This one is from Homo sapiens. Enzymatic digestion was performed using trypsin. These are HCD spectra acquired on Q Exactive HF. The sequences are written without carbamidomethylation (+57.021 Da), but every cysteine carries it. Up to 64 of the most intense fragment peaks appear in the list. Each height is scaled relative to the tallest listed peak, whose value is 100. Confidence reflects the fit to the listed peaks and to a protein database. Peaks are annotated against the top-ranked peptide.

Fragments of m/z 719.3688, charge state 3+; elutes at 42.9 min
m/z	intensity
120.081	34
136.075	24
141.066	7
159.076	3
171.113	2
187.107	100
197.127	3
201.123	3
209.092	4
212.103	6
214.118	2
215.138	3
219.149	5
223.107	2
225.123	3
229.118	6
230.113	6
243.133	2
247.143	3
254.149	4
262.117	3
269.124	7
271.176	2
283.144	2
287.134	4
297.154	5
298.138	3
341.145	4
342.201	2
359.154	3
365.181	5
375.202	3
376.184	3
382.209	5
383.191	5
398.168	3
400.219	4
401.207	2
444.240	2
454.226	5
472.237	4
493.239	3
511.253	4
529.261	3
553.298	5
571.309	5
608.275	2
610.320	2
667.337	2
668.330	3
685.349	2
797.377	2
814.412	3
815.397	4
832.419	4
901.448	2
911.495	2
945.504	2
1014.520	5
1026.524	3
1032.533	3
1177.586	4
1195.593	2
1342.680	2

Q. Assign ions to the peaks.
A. {"187.107": "y2", "230.113": "b3", "359.154": "b4", "472.237": "b5", "571.309": "b6", "685.349": "b7", "832.419": "b8", "945.504": "b9", "1032.533": "b10", "1195.593": "b11", "1342.680": "b12", "297.154": "y3-H2O", "298.138": "y3-NH3", "212.103": "b3-H2O", "341.145": "b4-H2O", "454.226": "b5-H2O", "553.298": "b6-H2O", "667.337": "b7-H2O", "668.330": "b7-NH3", "814.412": "b8-H2O", "815.397": "b8-NH3", "1014.520": "b10-H2O", "1177.586": "b11-H2O", "141.066": "internal-GT-H2O", "159.076": "internal-GT", "171.113": "internal-LG", "201.123": "internal-LS", "214.118": "internal-VN", "215.138": "internal-EL-CO", "219.149": "internal-FV-CO", "225.123": "internal-EL-H2O", "229.118": "internal-VE", "243.133": "internal-EL", "247.143": "internal-FV", "262.117": "internal-NF", "269.124": "internal-GTQ-H2O", "287.134": "internal-GTQ", "342.201": "internal-ELV", "375.202": "internal-NFL", "376.184": "internal-FVE", "398.168": "internal-SYF", "400.219": "internal-LGTQ", "511.253": "internal-FLSY", "120.081": "immonium F", "136.075": "immonium Y"}

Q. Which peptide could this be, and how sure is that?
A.
#1 AGTELVNFLSYFVELGTQPA 99%

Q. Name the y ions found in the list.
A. y2.

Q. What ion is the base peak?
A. Ion y2 is the peak at m/z 187.107: the last 2 residues (PA), charge 1+.

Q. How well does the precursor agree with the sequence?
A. The calculated m/z is 719.3685, so the error is +0.4 ppm.